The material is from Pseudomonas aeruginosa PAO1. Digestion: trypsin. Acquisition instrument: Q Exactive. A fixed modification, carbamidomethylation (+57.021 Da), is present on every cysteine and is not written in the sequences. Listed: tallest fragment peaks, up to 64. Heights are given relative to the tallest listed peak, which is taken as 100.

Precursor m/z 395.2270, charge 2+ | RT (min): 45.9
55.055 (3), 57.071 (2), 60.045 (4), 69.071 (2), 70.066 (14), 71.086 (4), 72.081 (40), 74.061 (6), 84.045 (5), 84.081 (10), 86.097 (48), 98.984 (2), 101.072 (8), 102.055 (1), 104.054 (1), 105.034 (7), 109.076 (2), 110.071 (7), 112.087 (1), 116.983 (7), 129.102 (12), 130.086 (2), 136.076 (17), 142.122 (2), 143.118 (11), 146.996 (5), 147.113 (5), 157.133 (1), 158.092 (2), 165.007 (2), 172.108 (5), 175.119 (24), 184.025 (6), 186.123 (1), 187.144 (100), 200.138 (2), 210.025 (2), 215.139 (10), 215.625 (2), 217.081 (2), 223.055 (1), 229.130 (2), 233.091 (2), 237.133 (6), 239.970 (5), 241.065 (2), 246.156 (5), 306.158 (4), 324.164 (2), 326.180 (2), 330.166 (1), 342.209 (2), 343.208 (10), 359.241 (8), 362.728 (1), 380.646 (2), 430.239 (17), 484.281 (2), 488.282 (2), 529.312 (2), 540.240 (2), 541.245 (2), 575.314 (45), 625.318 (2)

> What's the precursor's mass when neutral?
The neutral mass is 788.439 Da, from (m/z − 1.00728) × 2.

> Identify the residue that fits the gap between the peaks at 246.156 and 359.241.
The step is 113.085; leucine or isoleucine (L/I) has residue mass 113.084 and matches it.

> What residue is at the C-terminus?
Arginine [R].

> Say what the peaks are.
175.119,y1 +R
246.156,y2 +A
359.241,y3 +L
488.282,y4 +E
575.314,y5 +S
215.139,b2 +TI
158.092,y1-NH3
229.130,y2-NH3
342.209,y3-NH3
74.061,a1
187.144,a2
217.081,int. SE
330.166,int. ISE
60.045,immonium S
84.045,immonium E-H2O
86.097,immonium L/I
102.055,immonium E
112.087,immonium R-NH3

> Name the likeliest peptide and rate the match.
TISELAR
Confidence: 95%
Probable second peptide in the scan: VHSSELVSPAR, 3+, precursor 394.55. Ions: b2 237.133, b3 324.164, y3 343.208, y4 430.239, y5 529.312, b5 540.240